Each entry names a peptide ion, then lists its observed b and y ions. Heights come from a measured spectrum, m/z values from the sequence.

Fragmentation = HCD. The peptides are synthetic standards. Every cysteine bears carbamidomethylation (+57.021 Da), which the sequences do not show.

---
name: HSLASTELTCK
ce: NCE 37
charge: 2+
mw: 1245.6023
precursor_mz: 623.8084
mz: [147.113, 225.098, 307.143, 338.182, 408.191, 409.219, 470.740, 496.251, 521.275, 597.299, 650.318, 726.342, 751.365, 838.398, 839.426, 909.435, 940.473, 1022.519, 1109.551]
intensity: [22, 100, 81, 17, 54, 19, 2, 7, 24, 6, 9, 27, 8, 14, 12, 16, 3, 14, 19]
ann: ["y1", "b2", "y2", "b3", "y3", "b4", "b9++", "b5", "y4", "b6", "y5", "b7", "y6", "y7", "b8", "y8", "b9", "y9", "y10"]

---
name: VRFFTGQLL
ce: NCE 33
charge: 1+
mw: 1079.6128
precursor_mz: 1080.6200
mz: [132.102, 245.186, 256.177, 403.245, 550.314, 651.361, 708.383, 836.441, 949.525]
intensity: [12, 18, 73, 48, 27, 24, 88, 73, 100]
ann: ["y1", "y2", "b2", "b3", "b4", "b5", "b6", "b7", "b8"]

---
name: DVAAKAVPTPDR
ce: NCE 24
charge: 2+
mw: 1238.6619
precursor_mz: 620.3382
mz: [175.119, 215.103, 286.140, 357.177, 387.199, 442.253, 477.772, 485.272, 488.246, 513.291, 556.309, 562.825, 585.299, 655.377, 684.367, 755.405, 853.478, 883.500, 954.537, 1025.574, 1065.557]
intensity: [15, 10, 29, 31, 4, 14, 16, 10, 2, 33, 30, 27, 100, 56, 37, 74, 3, 22, 8, 5, 9]
ann: ["y1", "b2", "b3", "b4", "y3", "y8++", "y9++", "b5", "y4", "y10++", "b6", "y11++", "y5", "b7", "y6", "y7", "b9", "y8", "y9", "y10", "b11"]